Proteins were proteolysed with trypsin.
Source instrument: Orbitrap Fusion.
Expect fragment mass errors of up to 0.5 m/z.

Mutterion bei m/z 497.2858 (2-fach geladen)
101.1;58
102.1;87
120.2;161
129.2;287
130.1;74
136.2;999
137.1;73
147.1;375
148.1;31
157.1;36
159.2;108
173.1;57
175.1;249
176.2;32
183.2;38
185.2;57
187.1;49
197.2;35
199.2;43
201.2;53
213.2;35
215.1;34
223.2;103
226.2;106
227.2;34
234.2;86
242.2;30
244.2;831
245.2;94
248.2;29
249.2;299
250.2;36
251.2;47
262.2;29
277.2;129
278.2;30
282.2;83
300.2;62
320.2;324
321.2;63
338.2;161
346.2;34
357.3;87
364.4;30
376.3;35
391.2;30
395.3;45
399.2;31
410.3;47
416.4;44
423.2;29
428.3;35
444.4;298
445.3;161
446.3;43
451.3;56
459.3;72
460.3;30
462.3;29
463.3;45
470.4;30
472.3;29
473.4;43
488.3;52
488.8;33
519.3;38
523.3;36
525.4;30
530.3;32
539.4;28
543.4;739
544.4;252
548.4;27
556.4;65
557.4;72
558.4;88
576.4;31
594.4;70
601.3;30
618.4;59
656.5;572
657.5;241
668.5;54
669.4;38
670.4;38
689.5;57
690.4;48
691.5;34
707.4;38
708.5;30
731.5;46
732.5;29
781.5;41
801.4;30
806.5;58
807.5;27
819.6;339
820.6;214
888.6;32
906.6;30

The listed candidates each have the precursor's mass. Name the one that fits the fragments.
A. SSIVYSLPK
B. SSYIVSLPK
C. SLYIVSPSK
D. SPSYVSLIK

The answer is B. b and y ions with a match: 8 for A, 12 for B, 6 for C and 4 for D.

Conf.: 99%
Fragment matches:
| m/z | ion |
|---|---|
| 129.2 | y1-H2O |
| 136.2 | Y immonium |
| 147.1 | y1 or a2 |
| 157.1 | b2-H2O |
| 175.1 | b2 |
| 226.2 | y2-H2O |
| 244.2 | y2 |
| 320.2 | b3-H2O |
| 338.2 | b3 |
| 357.3 | y3 |
| 444.4 | y4 |
| 451.3 | b4 |
| 525.4 | y5-H2O |
| 543.4 | y5 |
| 544.4 | y5 iso1 |
| 656.5 | y6 |
| 657.5 | y6 iso1 |
| 819.6 | y7 |
| 820.6 | y7 iso1 |
| 888.6 | y8-H2O |
| 906.6 | y8 |